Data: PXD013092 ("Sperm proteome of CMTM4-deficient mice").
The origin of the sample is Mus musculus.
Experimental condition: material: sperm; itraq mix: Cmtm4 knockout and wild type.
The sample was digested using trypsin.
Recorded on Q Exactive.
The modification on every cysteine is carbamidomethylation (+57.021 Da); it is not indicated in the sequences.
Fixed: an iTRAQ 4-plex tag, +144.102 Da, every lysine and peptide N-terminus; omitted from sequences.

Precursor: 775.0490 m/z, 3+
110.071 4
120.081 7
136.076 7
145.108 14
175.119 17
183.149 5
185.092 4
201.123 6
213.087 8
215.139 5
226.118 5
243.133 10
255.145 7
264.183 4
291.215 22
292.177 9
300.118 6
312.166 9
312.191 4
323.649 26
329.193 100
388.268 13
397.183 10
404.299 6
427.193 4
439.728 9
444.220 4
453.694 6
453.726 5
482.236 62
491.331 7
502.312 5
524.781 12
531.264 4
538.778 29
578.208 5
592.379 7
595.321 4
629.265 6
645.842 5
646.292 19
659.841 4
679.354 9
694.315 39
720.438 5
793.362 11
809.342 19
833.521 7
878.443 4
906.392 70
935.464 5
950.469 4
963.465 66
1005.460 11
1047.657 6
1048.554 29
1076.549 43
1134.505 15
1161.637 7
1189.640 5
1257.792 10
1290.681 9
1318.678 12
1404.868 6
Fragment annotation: y3 = 329.193, y8 = 906.392, b7 = 963.465, b7++ = 482.236, b8 = 1076.549, y6 = 694.315, b8++ = 538.778, a8 = 1048.554, b4++ = 323.649, b4 = 646.292, y7 = 809.342, y1 = 175.119, y10 = 1134.505, whole tag = 145.108, b10 = 1318.678, b5 = 793.362, y9 = 1005.460, b5++ = 397.183, internal IE = 243.133, a10 = 1290.681, y3-NH3 = 312.166, internal PD = 213.087, immonium Y = 136.076, y2-NH3 = 255.145, immonium F = 120.081, a9 = 1161.637, internal PDS = 300.118, b4-NH3 = 629.265, internal IE-CO = 215.139, a7 = 935.464, b9 = 1189.640, internal PDSYD = 578.208, b6++ = 453.726, b10++ = 659.841, b3 = 531.264, y4 = 444.220, internal PD-CO = 185.092, y4-NH3 = 427.193, b9++ = 595.321
Putative IDs:
  DRDDFLGLIEVPDSYDGPR, 99%
Molecular formula: C99[13C]3H155N26[15N]O35
Precursor error: +0.1 ppm
Bonds covered: 14 of 18
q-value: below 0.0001
Source protein: Serine/threonine-protein phosphatase with EF-hands 1 (Ppef1, O35655)
Neutral mass: 2322.125 Da
Residues the ladder does not order: D1-D3, S14-Y15, G17-P18